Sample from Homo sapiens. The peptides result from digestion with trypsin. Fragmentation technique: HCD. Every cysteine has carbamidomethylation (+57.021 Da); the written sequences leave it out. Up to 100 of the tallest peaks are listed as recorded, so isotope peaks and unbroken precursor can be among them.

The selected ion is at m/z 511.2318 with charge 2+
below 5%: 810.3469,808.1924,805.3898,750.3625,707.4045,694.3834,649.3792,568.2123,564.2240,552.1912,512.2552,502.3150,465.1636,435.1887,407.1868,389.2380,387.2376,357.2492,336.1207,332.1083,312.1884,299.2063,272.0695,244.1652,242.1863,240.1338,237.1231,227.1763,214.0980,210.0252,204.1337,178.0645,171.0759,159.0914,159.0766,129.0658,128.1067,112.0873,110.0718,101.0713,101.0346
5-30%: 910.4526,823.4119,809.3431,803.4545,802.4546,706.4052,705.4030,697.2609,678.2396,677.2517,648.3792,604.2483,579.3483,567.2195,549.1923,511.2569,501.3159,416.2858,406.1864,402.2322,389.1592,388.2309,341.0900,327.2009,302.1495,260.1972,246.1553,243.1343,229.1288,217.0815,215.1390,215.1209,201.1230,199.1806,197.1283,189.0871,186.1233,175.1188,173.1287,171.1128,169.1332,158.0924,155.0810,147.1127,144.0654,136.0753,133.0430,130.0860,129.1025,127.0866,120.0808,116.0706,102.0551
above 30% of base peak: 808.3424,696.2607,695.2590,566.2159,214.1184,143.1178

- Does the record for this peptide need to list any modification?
  Yes, it is modified: carbamylation on the N-terminus.

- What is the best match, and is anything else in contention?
  [Carbamyl]-GLLECCAR (confidence 0.99)

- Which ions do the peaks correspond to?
  101.0346: b1
102.0551: imm E
112.0873: imm R-NH3
133.0430: imm C(cam)
158.0924: y1-NH3
175.1188: y1
186.1233: a2
199.1806: internal LL-CO
214.1184: b2
215.1209: b2 13C
215.1390: internal LE-CO
227.1763: internal LL
229.1288: y2-NH3
243.1343: internal LE
246.1553: y2
299.2063: a3
327.2009: b3
389.1592: y3-NH3
406.1864: y3
407.1868: y3 13C
549.1923: y4-NH3
566.2159: y4
567.2195: y4 13C
677.2517: y5-H2O
678.2396: y5-NH3
695.2590: y5
696.2607: y5 13C
697.2609: y5 13C2
808.3424: y6
809.3431: y6 13C
810.3469: y6 13C2

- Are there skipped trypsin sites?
  No.

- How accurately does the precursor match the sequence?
  We calculate m/z 511.2313, so the error is +0.9 ppm.

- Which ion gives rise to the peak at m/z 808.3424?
  At m/z 808.3424: y6, corresponding to the last 6 residues (LECCAR), charge 1+.

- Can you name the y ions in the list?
  y1, y2, y3, y4, y5 and y6.